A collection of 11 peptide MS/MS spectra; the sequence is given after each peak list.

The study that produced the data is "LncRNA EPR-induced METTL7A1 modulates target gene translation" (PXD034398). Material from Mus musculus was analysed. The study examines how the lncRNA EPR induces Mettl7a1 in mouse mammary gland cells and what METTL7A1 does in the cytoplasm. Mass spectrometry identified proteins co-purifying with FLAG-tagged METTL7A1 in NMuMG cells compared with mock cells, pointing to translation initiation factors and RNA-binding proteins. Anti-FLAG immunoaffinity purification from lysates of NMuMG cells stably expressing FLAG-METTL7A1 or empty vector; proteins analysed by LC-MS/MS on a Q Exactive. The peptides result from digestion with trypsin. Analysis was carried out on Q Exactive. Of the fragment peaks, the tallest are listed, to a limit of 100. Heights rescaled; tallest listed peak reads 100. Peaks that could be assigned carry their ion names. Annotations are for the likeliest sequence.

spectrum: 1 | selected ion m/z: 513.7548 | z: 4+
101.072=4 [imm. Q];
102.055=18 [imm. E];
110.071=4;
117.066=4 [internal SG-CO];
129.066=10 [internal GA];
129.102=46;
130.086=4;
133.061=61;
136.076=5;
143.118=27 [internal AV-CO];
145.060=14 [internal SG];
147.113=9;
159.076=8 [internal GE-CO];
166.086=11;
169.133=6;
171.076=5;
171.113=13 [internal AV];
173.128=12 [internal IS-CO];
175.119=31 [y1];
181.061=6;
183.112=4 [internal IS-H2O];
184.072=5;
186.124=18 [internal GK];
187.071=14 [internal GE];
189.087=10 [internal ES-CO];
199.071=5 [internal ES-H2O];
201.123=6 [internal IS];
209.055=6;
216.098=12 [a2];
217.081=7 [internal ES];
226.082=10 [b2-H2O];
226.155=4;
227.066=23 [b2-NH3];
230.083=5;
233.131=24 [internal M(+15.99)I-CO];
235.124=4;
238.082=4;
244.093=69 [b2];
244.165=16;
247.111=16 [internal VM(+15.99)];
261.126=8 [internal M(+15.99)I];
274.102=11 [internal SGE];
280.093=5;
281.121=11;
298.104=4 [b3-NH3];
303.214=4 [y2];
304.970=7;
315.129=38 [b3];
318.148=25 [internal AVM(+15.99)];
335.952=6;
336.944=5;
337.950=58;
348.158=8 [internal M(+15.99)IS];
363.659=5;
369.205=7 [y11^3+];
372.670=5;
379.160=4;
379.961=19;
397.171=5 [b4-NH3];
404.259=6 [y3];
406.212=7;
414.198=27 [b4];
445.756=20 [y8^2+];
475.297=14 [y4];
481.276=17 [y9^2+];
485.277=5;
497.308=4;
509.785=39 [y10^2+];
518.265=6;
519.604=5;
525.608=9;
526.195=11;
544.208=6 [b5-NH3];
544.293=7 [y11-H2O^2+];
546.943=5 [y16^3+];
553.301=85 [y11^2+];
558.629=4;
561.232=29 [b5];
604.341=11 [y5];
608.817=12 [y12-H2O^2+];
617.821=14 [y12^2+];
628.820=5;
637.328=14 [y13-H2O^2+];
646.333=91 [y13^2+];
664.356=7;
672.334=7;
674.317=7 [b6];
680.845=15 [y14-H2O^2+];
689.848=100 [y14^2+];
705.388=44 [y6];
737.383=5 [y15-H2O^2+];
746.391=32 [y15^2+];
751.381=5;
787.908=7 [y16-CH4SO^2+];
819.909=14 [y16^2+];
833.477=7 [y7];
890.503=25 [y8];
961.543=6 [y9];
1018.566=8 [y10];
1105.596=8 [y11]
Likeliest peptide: DQAVM(+15.99)ISGESGAGKTEATKR [0.99]
Theoretical neutral mass: 2050.9953 Da | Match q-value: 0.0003 | Measured neutral mass: 2050.990 Da

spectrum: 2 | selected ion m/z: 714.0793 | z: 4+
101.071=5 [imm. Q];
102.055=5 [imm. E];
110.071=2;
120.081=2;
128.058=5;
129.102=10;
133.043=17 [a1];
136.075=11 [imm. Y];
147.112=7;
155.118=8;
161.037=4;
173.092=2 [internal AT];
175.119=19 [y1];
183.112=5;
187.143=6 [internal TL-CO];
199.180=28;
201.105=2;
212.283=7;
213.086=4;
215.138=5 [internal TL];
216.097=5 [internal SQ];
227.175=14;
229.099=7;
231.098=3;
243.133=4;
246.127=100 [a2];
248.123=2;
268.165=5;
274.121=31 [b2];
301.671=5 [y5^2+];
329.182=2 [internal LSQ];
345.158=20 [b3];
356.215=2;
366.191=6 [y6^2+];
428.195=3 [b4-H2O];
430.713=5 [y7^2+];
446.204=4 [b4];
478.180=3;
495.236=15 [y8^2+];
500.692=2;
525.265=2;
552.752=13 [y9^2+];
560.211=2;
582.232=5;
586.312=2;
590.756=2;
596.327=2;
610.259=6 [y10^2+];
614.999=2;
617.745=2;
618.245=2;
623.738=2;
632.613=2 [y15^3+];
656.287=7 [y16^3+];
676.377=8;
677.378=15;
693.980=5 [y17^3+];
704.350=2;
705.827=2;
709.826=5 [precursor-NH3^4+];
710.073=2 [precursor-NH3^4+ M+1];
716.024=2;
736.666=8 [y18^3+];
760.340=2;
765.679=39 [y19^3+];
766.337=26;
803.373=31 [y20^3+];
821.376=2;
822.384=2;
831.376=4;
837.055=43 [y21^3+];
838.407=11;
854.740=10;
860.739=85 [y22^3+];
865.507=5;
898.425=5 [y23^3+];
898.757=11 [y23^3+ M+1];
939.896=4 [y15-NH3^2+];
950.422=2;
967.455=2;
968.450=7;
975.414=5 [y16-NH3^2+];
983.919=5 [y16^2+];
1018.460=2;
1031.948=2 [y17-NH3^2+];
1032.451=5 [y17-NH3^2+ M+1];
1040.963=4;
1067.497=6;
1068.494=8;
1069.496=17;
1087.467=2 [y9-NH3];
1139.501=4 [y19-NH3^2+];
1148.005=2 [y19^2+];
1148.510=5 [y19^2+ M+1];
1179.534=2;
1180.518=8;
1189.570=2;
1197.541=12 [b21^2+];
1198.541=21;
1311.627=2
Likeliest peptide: C(+57.02)LATLSQIAYQRNDDDEEEAARER [0.99]
Theoretical neutral mass: 2852.2995 Da | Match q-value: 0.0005 | Measured neutral mass: 2852.288 Da

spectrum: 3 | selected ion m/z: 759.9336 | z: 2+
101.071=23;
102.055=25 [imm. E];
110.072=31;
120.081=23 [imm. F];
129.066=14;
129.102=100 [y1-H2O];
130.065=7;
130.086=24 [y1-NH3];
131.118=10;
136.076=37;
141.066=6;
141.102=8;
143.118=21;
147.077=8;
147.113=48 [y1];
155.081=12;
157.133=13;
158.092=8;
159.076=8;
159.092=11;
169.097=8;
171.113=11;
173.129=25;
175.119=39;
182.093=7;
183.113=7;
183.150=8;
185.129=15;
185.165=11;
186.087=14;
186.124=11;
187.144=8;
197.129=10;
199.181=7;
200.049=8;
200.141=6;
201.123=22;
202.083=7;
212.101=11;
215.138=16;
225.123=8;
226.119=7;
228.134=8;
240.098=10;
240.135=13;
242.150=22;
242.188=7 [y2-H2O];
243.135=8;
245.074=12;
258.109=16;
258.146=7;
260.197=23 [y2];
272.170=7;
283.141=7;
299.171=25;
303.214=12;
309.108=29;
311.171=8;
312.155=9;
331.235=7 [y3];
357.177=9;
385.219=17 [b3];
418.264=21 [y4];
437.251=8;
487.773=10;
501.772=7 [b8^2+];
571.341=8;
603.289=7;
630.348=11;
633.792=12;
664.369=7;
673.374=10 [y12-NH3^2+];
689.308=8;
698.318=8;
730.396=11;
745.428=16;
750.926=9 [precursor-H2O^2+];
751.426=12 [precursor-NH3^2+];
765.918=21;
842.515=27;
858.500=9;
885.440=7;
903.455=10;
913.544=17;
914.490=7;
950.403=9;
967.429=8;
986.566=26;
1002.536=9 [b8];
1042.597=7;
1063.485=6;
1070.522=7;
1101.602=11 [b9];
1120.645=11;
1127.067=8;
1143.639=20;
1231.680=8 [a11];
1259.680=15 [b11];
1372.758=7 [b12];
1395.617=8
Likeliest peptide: RLDKFNEVVSALK [0.99]
Theoretical neutral mass: 1517.8566 Da | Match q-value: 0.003 | Measured neutral mass: 1517.853 Da

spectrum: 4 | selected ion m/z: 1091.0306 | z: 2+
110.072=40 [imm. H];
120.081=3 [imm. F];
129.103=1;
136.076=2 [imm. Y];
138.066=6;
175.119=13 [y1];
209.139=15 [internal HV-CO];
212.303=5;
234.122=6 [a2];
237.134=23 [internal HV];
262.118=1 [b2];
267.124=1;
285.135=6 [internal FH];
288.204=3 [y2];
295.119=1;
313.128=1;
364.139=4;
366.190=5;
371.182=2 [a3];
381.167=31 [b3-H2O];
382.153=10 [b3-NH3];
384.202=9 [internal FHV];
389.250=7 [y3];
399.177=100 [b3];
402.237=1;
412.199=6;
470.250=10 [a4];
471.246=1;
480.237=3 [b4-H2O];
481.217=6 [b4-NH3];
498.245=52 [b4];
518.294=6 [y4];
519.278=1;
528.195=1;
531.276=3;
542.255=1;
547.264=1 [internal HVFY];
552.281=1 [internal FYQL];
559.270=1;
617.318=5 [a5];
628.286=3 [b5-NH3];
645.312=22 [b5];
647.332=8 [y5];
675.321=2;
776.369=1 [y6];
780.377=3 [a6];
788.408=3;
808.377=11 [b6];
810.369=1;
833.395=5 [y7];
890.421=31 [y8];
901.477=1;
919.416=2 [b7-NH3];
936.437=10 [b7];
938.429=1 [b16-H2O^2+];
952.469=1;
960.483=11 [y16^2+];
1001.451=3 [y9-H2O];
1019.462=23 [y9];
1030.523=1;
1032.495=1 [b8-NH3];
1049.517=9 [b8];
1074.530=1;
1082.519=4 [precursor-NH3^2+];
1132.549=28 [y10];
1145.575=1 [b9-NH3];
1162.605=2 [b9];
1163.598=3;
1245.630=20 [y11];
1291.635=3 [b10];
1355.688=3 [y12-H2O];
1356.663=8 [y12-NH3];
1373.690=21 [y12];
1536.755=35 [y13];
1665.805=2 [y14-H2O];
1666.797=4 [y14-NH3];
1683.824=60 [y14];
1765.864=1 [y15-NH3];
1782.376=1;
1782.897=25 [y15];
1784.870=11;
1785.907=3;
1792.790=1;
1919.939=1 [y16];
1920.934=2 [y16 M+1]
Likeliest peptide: NFHVFYQLLEGGEEETLR [0.99]
Theoretical neutral mass: 2180.0538 Da | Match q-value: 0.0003 | Measured neutral mass: 2180.047 Da

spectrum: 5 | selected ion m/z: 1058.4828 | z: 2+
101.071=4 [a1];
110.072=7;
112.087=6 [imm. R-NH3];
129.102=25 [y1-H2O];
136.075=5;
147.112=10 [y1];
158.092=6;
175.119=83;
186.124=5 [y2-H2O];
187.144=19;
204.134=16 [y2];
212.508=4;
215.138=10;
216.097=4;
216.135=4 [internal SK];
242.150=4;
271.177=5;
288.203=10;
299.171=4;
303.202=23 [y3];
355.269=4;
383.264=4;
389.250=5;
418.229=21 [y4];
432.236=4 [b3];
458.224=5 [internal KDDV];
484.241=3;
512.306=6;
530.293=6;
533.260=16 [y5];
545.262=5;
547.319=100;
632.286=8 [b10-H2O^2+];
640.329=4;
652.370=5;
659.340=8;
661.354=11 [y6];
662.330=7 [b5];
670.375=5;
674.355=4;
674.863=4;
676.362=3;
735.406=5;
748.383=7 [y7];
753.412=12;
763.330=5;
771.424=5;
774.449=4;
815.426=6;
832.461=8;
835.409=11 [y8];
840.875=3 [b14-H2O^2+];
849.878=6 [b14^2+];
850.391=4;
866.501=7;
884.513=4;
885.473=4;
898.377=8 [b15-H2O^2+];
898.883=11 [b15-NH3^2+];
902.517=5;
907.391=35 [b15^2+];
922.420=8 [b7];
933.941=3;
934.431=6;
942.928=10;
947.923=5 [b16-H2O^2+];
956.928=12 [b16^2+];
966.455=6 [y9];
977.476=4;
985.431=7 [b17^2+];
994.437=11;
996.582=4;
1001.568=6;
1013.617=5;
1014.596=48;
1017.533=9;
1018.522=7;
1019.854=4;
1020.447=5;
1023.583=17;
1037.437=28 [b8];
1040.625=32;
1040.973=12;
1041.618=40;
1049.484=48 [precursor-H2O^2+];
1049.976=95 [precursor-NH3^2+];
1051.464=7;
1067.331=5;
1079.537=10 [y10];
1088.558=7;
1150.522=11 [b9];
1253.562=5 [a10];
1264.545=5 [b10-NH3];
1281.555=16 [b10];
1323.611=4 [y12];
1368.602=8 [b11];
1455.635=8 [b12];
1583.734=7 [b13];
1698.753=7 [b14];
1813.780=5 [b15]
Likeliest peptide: QFRTEMEDLMSSKDDVGK [0.99]
Theoretical neutral mass: 2114.9613 Da | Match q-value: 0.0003 | Measured neutral mass: 2114.951 Da

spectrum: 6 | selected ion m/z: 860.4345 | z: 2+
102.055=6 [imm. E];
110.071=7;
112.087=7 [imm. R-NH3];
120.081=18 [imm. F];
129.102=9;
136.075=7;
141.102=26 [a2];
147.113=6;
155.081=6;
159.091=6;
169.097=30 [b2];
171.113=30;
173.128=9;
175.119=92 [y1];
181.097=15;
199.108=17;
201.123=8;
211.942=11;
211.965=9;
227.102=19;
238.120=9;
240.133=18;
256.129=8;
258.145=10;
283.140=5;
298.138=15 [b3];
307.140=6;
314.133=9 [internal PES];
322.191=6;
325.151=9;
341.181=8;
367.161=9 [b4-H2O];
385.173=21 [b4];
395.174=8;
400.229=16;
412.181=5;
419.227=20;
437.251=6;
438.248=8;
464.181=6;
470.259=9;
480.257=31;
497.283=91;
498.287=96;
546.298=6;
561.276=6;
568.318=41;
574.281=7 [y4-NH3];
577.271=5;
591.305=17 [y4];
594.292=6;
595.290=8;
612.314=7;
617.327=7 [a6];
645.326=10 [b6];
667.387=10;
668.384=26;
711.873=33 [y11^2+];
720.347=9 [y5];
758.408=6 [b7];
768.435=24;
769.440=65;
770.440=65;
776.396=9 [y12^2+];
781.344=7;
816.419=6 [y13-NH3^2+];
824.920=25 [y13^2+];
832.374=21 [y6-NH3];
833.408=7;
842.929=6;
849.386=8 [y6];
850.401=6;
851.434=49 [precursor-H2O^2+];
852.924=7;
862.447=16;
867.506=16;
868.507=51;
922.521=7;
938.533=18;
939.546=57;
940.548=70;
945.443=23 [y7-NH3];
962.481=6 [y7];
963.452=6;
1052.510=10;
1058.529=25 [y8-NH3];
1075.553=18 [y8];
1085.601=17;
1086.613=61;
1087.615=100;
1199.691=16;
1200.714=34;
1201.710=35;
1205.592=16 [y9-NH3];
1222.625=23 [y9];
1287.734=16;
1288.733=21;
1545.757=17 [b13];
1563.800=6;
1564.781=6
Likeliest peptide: APESLFLLEEMRER [0.99]
Theoretical neutral mass: 1718.8662 Da | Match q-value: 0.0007 | Measured neutral mass: 1718.854 Da

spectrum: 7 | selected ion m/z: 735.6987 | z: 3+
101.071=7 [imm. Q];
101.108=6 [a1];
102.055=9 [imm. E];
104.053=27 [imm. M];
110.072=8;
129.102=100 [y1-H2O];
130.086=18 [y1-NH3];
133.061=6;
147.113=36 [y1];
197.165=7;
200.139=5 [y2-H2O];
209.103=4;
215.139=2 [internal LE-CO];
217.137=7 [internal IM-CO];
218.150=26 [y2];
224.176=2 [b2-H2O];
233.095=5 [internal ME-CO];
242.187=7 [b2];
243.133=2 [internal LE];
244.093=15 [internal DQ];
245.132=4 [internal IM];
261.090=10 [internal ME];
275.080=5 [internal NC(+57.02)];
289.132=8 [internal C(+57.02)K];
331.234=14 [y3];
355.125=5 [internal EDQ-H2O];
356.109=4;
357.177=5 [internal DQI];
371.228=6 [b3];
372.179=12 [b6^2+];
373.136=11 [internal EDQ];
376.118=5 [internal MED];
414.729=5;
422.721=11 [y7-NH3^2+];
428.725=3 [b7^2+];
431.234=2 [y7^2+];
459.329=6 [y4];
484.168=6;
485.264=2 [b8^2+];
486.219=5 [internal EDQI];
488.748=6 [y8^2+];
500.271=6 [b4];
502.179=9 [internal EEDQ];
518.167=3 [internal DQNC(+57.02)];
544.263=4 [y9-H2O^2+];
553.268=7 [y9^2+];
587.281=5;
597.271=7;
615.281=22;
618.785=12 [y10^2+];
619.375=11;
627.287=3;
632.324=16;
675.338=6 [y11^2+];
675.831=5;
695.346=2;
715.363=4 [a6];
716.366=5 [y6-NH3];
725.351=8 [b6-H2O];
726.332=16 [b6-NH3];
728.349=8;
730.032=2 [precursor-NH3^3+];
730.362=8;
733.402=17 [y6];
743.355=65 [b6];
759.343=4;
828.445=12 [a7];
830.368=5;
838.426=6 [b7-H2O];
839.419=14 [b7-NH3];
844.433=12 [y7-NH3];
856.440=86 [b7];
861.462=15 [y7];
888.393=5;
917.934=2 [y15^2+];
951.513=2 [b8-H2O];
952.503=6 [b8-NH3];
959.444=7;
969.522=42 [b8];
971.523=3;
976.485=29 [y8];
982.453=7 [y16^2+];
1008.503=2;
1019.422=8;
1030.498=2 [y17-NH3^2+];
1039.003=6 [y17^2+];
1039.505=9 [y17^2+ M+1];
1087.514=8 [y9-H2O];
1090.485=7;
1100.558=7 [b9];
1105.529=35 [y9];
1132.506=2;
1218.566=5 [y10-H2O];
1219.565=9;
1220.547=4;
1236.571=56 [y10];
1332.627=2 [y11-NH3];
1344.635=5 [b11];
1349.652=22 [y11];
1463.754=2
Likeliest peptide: KLEEDQIIMEDQNC(+57.02)KLAK [0.99]
Theoretical neutral mass: 2204.0817 Da | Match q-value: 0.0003 | Measured neutral mass: 2204.074 Da

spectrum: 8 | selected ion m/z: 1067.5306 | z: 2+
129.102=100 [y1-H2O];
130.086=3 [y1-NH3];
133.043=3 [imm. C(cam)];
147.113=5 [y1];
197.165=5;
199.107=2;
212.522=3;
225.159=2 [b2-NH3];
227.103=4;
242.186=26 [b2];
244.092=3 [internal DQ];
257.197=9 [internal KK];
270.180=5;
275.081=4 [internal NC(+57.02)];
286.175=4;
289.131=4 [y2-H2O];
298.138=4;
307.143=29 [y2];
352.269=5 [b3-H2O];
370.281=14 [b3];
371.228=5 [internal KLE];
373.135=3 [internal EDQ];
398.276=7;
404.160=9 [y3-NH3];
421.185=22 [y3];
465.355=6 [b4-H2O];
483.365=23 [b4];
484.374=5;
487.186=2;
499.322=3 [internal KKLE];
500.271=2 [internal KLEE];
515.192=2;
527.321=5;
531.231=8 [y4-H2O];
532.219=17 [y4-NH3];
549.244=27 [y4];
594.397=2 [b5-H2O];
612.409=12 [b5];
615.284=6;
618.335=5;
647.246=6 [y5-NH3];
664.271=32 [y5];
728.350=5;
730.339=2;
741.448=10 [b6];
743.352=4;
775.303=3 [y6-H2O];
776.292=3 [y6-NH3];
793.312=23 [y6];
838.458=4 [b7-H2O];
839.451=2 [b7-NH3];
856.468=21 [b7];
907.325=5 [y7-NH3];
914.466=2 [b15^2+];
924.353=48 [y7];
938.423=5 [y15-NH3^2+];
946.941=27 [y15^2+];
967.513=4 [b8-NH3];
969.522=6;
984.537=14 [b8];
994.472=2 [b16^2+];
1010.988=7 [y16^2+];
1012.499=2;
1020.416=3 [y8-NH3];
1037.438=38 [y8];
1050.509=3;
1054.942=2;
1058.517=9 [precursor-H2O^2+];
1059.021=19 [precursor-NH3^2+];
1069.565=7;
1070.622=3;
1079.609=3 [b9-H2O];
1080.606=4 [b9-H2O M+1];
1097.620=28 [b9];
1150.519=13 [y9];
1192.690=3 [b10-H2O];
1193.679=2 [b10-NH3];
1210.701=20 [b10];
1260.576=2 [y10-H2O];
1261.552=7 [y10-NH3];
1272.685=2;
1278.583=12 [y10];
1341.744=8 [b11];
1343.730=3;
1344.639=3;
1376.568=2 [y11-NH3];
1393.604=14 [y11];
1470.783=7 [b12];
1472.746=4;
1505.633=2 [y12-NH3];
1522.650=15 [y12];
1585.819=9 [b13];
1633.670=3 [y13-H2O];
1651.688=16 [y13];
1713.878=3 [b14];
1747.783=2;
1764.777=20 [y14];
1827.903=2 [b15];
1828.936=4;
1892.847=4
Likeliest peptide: LKKLEEDQIIMEDQNC(+57.02)K [0.99]
Theoretical neutral mass: 2133.0446 Da | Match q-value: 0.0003 | Measured neutral mass: 2133.047 Da

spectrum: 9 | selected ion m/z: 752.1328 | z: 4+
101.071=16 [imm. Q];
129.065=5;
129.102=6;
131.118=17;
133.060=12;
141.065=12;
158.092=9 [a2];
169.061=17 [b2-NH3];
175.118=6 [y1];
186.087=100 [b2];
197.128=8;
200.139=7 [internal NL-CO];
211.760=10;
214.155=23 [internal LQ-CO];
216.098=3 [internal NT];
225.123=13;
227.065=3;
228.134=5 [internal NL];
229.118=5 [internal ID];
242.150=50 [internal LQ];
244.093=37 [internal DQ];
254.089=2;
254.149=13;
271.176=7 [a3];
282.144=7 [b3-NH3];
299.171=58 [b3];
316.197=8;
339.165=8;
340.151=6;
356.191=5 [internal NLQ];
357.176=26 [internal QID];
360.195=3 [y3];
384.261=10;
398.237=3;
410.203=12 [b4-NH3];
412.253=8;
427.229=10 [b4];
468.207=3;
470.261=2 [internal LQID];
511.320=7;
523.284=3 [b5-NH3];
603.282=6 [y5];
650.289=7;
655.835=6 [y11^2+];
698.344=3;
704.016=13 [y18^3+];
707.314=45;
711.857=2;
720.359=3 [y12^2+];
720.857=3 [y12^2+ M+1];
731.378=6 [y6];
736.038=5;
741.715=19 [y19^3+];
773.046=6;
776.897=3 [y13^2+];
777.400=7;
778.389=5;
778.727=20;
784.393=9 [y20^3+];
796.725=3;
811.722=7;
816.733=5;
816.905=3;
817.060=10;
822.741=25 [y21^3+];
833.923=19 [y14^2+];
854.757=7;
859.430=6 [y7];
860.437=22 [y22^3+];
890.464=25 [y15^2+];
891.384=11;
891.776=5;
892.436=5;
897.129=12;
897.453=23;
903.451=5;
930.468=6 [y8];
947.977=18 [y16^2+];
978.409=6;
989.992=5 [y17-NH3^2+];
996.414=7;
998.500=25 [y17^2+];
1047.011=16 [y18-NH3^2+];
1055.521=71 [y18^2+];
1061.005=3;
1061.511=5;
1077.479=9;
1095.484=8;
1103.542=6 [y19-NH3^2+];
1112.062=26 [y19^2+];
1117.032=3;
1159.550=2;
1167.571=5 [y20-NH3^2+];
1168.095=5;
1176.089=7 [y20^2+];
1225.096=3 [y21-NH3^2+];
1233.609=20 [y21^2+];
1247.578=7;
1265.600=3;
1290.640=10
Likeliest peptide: ANLQIDQINTDLNLERSHAQKNENAR [0.99]
Theoretical neutral mass: 3004.5075 Da | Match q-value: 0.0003 | Measured neutral mass: 3004.502 Da

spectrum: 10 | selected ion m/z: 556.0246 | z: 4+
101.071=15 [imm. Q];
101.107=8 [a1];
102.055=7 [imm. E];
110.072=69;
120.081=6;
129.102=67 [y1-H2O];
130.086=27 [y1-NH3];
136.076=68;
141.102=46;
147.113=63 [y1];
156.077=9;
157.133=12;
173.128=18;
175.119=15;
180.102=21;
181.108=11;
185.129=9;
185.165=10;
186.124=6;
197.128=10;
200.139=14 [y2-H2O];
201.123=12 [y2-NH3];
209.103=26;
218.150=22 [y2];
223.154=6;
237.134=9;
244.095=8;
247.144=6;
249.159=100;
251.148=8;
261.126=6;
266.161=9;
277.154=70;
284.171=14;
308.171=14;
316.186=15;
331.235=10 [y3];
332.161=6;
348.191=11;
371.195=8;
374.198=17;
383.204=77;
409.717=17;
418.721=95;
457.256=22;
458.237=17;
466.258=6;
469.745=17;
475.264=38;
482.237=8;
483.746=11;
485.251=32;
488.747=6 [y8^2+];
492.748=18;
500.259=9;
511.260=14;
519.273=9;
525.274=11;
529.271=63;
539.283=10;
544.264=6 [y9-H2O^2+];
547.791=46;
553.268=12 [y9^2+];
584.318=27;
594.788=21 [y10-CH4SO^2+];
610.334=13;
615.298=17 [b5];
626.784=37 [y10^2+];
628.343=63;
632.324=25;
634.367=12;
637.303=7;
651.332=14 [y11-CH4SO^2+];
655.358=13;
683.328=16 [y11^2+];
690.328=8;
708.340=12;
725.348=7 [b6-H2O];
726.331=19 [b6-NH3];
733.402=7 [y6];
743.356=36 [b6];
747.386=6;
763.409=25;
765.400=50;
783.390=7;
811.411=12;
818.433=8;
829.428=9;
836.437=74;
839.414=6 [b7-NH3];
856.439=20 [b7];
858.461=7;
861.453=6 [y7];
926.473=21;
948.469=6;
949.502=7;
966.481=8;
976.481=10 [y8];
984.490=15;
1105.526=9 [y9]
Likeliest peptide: KLEEDQIIM(+15.99)EDQNC(+57.02)KLAK [0.99]
Theoretical neutral mass: 2220.0766 Da | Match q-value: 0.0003 | Measured neutral mass: 2220.069 Da

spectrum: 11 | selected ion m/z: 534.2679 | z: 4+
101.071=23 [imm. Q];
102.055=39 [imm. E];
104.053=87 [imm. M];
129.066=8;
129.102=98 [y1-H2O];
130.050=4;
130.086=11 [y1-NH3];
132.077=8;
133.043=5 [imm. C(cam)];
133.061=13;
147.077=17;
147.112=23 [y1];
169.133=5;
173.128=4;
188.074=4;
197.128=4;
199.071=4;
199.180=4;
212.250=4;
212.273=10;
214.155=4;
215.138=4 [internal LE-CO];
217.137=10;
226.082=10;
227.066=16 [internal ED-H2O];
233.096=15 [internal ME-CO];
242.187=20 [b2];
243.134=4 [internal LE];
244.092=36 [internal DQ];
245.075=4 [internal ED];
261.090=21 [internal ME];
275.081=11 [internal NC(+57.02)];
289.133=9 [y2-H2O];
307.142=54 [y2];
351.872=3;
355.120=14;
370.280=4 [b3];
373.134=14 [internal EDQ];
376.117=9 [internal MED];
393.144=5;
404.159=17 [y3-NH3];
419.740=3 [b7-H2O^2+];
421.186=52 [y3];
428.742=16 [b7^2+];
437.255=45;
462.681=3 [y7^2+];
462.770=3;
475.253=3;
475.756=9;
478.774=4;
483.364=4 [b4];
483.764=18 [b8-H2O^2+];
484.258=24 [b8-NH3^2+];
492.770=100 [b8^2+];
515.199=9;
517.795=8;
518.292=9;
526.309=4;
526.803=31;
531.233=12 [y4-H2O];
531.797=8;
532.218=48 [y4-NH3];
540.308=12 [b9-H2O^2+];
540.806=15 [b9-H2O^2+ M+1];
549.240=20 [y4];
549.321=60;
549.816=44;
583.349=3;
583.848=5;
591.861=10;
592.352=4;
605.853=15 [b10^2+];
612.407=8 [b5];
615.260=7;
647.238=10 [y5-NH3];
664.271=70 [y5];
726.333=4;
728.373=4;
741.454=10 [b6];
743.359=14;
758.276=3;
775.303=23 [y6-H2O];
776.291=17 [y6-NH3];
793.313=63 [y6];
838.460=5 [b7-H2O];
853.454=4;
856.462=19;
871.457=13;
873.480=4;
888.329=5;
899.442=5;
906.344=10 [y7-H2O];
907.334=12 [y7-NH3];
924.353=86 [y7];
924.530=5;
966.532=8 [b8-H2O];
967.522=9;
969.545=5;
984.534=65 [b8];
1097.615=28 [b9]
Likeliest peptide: LKKLEEDQIIMEDQNC(+57.02)K [0.99]
Theoretical neutral mass: 2133.0446 Da | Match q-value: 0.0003 | Measured neutral mass: 2133.042 Da